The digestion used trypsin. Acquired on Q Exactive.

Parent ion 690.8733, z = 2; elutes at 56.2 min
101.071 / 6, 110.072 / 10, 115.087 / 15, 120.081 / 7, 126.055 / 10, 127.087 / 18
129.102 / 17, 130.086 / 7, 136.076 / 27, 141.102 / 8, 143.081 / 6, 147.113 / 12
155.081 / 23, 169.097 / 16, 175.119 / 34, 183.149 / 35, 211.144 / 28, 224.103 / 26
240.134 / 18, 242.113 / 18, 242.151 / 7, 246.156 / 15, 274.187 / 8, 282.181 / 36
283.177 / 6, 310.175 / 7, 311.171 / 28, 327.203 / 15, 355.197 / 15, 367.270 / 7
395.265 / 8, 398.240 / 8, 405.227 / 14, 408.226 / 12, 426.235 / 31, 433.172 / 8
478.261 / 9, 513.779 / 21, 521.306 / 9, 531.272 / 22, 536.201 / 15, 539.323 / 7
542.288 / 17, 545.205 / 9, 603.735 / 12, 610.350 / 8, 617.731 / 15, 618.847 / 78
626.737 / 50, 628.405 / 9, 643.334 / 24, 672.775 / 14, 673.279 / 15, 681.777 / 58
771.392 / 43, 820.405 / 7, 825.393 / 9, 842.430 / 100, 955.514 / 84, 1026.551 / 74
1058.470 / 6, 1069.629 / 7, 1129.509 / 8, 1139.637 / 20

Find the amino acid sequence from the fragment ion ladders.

From precursor m/z 690.8733 and charge 2+, the neutral mass comes to 1379.732 Da.

y-ion ladder, read starting at the C-terminus, from H2O plus a proton (19.018):
y1 175.119: +156.101 = R
y2 274.187: +99.068 = V
y3 405.227: +131.040 = M
y4 542.288: +137.061 = H
y5 643.334: +101.046 = T
y6 771.392: +128.058 = Q
y7 842.430: +71.038 = A
y8 955.514: +113.084 = L/I
y9 1026.551: +71.037 = A
y10 1139.637: +113.086 = L/I
Interval from the last y ion to the full peptide (MH+): 241.10 = a gap that this step does not resolve

From a start of one proton (1.007), the b ions read from the N-terminal end:
b(n) 242.113: +241.106 = a gap that this step does not resolve
b(n) 355.197: +113.084 = L/I
b(n) 426.235: +71.038 = A
b(n) 539.323: +113.088 = L/I
b(n) 610.350: +71.027 = A

What the steps support is [241.106 Da]LALAQTHMVR; they leave the rest open. L stands for leucine or isoleucine, which have the same mass.

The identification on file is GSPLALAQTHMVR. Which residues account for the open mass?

Gap 241.106 -> GSP (241.106)
Peptide mass: 1379.734 Da (calculated).

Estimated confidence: very strong
Interpreted peaks: Q immonium (101.071), H immonium (110.072), y1 (175.119), internal PL-28 (183.149), internal PL (211.144), b3-18 (224.103), b3 (242.113), y2 (274.187), internal PLA (282.181), a4 (327.203), b4 (355.197), internal PLAL (395.265), a5 (398.240), y3 (405.227), b5-18 (408.226), b5 (426.235), y8^2 (478.261), y9^2 (513.779), b6-18 (521.306), b6 (539.323), y4 (542.288), b7 (610.350), y11^2 (618.847), y5 (643.334), y6 (771.392), y7 (842.430), y8 (955.514), y9 (1026.551), y10 (1139.637)